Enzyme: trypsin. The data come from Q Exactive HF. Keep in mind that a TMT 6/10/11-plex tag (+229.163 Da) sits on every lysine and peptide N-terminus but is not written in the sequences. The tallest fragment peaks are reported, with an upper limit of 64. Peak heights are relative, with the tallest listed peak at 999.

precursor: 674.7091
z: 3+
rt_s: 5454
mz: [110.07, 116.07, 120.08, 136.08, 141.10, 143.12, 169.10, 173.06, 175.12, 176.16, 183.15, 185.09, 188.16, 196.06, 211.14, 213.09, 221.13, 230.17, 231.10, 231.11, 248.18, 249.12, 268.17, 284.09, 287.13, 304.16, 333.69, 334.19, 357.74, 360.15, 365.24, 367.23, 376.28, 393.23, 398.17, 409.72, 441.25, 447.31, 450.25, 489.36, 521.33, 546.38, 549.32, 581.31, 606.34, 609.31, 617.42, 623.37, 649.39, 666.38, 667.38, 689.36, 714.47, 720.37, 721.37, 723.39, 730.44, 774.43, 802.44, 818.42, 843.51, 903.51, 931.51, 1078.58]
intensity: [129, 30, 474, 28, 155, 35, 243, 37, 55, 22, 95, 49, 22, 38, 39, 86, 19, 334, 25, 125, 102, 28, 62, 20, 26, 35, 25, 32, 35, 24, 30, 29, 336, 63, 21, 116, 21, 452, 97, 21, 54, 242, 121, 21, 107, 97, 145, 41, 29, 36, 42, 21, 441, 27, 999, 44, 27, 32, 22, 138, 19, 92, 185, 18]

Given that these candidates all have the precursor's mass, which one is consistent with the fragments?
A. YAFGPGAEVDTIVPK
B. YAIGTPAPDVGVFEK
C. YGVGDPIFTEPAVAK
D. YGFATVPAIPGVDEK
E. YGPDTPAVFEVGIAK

C
Looking at matched b and y ions, we get 2 for A, 4 for B, 15 for C, 3 for D and 5 for E.

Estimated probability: 0.99
Annotated peaks:
120.08  imm F
136.08  imm Y
141.10  internal PA-CO
169.10  internal PA
173.06  internal GD
183.15  internal PI-CO
185.09  internal DP-CO
211.14  internal PI
213.09  internal DP
221.13  internal FT-CO
230.17  cleaved tag
231.10  internal TE
231.11  internal FT-H2O
249.12  internal FT
268.17  internal PAV
357.74  y5^2
365.24  a1
376.28  y1
393.23  b1
447.31  y2
450.25  b2
521.33  a3
546.38  y3
549.32  b3
606.34  b4
617.42  y4
714.47  y5
721.37  b5
818.42  b6
843.51  y6
903.51  a7
931.51  b7
1078.58  b8